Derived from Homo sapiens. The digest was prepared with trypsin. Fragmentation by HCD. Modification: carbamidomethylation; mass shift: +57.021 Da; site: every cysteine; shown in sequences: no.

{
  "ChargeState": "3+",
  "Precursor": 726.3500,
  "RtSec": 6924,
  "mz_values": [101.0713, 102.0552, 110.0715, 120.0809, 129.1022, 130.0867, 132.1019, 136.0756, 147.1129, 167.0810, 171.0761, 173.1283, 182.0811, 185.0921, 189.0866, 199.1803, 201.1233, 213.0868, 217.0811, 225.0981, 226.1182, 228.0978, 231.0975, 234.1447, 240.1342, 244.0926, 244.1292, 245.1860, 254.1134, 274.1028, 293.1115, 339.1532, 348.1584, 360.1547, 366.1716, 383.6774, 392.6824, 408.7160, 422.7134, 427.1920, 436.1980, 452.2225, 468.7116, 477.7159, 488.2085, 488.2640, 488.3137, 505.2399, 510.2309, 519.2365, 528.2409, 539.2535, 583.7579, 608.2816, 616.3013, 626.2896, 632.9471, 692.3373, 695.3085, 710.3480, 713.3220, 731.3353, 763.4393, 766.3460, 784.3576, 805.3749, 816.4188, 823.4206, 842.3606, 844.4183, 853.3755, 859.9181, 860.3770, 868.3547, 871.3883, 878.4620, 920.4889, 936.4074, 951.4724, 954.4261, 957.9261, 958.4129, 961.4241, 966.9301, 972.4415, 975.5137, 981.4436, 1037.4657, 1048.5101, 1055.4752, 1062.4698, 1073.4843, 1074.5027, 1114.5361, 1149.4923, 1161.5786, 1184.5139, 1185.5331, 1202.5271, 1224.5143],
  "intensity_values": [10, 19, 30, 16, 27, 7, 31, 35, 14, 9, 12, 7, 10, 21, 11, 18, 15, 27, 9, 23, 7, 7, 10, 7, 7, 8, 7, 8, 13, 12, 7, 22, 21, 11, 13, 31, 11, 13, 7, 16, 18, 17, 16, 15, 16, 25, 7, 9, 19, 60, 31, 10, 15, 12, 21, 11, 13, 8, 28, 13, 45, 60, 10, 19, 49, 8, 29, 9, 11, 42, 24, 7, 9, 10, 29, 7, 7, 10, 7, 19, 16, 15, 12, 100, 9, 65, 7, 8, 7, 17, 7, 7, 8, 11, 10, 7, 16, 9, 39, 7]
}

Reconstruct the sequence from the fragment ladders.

Precursor m/z 726.3500, charge 3+, neutral mass 2176.028 Da.

We read the y series from the C-terminus, starting from water plus a proton (19.018):
y1 132.1019: +113.0841 = L/I
y2 245.1860: +113.0841 = L/I
y? 763.4393: +518.2533 = an open gap
y? 878.4620: +115.0227 = D
y? 975.5137: +97.0517 = P
Remaining mass between the last y ion and MH+: 1201.52 = an open gap

b-ion series, N-terminus onward, starting at 1.007 (a proton):
b2 225.0981: +224.0908 = a gap that may be H + S (this step gives no order)
b4 452.2225: +227.1244 = a gap that may be A + R, or L/I + N, or Q + V (this step gives no order)
b5 539.2535: +87.0310 = S
b6 626.2896: +87.0361 = S
b7 713.3220: +87.0324 = S
b8 784.3576: +71.0356 = A
b9 871.3883: +87.0307 = S
b10 972.4415: +101.0532 = T
b11 1073.4843: +101.0428 = T
b12 1202.5271: +129.0428 = E

These steps get as far as [224.0908][227.1244]SSSASTTEPD[518.2533]LL, leaving the gaps open. Mass does not tell L from I, so L stands for either.

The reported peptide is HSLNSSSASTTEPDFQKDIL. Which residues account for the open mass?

- HS: calculated 224.091, observed 224.0908
- LN: calculated 227.127, observed 227.1244
- FQKD: calculated 518.249, observed 518.2533
The whole peptide comes to 2176.028 Da, against 2176.028 measured.

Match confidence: confident, 99%
Interpreted peaks:
m/z 101.07: immonium Q
m/z 102.06: immonium E
m/z 110.07: immonium H
m/z 120.08: immonium F
m/z 132.10: y1+
m/z 171.08: int ST-H2O
m/z 173.13: int SL-CO
m/z 185.09: int PD-CO
m/z 189.09: int ST
m/z 201.12: int SL
m/z 213.09: int PD
m/z 225.10: b2+
m/z 231.10: int TE
m/z 244.13: int KD
m/z 245.19: y2+
m/z 348.16: b7-H2O++
m/z 360.15: int PDF
m/z 383.68: b8-H2O++
m/z 392.68: b8++
m/z 427.19: b9-H2O++
m/z 436.20: b9++
m/z 452.22: b4+
m/z 477.72: b10-H2O++
m/z 488.26: y8++
m/z 528.24: b11-H2O++
m/z 539.25: b5+
m/z 608.28: b6-H2O+
m/z 626.29: b6+
m/z 695.31: b7-H2O+
m/z 713.32: b7+
m/z 731.34: int PDFQKD
m/z 763.44: y6+
m/z 766.35: b8-H2O+
m/z 784.36: b8+
m/z 853.38: b9-H2O+
m/z 871.39: b9+
m/z 878.46: y7+
m/z 954.43: b10-H2O+
m/z 957.93: b18-H2O++
m/z 958.41: b18-NH3++
m/z 966.93: b18++
m/z 972.44: b10+
m/z 975.51: y8+
m/z 1055.48: b11-H2O+
m/z 1073.48: b11+
m/z 1184.51: b12-H2O+
m/z 1202.53: b12+